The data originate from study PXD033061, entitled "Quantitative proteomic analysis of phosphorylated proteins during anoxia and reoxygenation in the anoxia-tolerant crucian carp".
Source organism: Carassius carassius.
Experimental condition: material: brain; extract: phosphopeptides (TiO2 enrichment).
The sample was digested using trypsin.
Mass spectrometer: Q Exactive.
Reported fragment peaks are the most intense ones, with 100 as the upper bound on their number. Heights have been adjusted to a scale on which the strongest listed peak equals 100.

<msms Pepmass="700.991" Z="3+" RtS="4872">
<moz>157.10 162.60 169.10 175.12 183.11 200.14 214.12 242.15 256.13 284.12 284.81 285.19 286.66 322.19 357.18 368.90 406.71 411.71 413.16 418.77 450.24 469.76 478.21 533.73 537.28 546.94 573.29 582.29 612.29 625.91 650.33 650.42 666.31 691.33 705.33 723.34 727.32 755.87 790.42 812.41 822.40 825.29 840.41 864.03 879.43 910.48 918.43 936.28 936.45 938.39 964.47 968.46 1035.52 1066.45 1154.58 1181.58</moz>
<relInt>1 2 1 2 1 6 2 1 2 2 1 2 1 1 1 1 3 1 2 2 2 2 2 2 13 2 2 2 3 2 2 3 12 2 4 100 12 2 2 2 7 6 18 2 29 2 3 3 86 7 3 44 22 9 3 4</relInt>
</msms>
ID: DS[Phospho]VEKADIQVGGVGESQFR
Posterior probability: 0.99
Other contenders: nothing close
PTMs: phosphorylation on S2
Calculated monoisotopic mass: 2099.9525 Da
Intensity explained: 89%
Cleavages seen: 12 of 18
Source protein: Synaptic vesicle glycoprotein 2A (LOC113059270, A0A6P6LIS6)
Cleavage: one end was not made by the enzyme
Stretches of unproven order: D1-D7
Assignments:
* 723.34 = y6
* 936.45 = y9
* 968.46 = b9-H3PO4
* 879.43 = y8
* 1035.52 = y10
* 840.41 = b8-H3PO4
* 537.28 = y4
* 727.32 = b7-H3PO4
* 666.31 = y5
* 1066.45 = b9
* 938.39 = b8
* 822.40 = y7
* 825.29 = b7
* 200.14 = internal KA
* 705.33 = y6-H2O
* 1181.58 = b12-H3PO4
* 918.43 = y9-H2O
* 612.29 = b6-H3PO4
* 214.12 = internal VGG
* 533.73 = b9(2+)
* 450.24 = y3
* 582.29 = y11(2+)
* 175.12 = y1
* 573.29 = y11-H2O(2+)
* 284.12 = b3-H3PO4
* 413.16 = b4-H3PO4
* 322.19 = y2
* 411.71 = y7(2+)
* 357.18 = internal DIQ
* 242.15 = internal IQ
* 157.10 = internal VG